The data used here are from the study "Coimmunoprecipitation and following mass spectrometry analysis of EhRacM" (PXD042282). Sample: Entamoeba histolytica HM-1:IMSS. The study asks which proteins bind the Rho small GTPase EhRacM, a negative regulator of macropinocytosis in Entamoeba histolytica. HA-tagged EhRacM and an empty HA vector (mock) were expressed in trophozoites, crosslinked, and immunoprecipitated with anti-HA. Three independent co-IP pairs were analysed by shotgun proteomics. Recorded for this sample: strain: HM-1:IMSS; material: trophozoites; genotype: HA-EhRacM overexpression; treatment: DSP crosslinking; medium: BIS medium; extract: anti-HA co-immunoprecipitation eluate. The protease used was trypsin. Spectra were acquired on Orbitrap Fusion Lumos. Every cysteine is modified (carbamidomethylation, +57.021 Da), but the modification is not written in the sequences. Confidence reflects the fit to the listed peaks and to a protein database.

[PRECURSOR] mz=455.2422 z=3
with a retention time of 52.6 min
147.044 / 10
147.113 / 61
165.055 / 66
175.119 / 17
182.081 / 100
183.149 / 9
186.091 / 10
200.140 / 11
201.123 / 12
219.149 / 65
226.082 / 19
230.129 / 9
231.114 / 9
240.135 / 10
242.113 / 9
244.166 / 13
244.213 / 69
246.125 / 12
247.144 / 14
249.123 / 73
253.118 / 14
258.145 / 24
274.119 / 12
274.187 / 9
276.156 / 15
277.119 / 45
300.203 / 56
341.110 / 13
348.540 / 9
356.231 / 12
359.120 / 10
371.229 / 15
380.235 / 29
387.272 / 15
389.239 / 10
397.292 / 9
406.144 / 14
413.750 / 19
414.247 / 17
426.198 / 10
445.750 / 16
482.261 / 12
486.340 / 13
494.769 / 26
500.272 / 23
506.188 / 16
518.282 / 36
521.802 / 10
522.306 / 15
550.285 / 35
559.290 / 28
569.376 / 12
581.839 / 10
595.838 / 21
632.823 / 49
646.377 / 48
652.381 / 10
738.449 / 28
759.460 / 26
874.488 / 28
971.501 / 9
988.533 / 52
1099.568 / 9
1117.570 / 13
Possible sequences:
#1 VFENDIKELEK (99%)
Modified residues: none; Matched intensity: 51%; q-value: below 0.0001; Protein match: Variant sh3 domain containing protein (EHI_148050, C4LSX5)
Ion assignments:
147.044 / 10 = ?
147.113 / 61 = y1
165.055 / 66 = ?
175.119 / 17 = ?
182.081 / 100 = ?
183.149 / 9 = ?
186.091 / 10 = ?
200.140 / 11 = ?
201.123 / 12 = ?
219.149 / 65 = a2
226.082 / 19 = ?
230.129 / 9 = ?
231.114 / 9 = ?
240.135 / 10 = ?
242.113 / 9 = ?
244.166 / 13 = ?
244.213 / 69 = ?
246.125 / 12 = ?
247.144 / 14 = b2
249.123 / 73 = int. FE-28
253.118 / 14 = ?
258.145 / 24 = y2-18
274.119 / 12 = ?
274.187 / 9 = ?
276.156 / 15 = y2
277.119 / 45 = int. FE
300.203 / 56 = ?
341.110 / 13 = int. END-18
348.540 / 9 = ?
356.231 / 12 = ?
359.120 / 10 = int. END
371.229 / 15 = y3-18
380.235 / 29 = y6^2
387.272 / 15 = ?
389.239 / 10 = y3
397.292 / 9 = ?
406.144 / 14 = ?
413.750 / 19 = ?
414.247 / 17 = ?
426.198 / 10 = ?
445.750 / 16 = ?
482.261 / 12 = ?
486.340 / 13 = ?
494.769 / 26 = y8^2
500.272 / 23 = y4-18
506.188 / 16 = int. FEND
518.282 / 36 = y4
521.802 / 10 = ?
522.306 / 15 = ?
550.285 / 35 = y9-18^2
559.290 / 28 = y9^2
569.376 / 12 = ?
581.839 / 10 = ?
595.838 / 21 = ?
632.823 / 49 = y10^2
646.377 / 48 = y5
652.381 / 10 = ?
738.449 / 28 = ?
759.460 / 26 = y6
874.488 / 28 = y7
971.501 / 9 = y8-17
988.533 / 52 = y8
1099.568 / 9 = y9-18
1117.570 / 13 = y9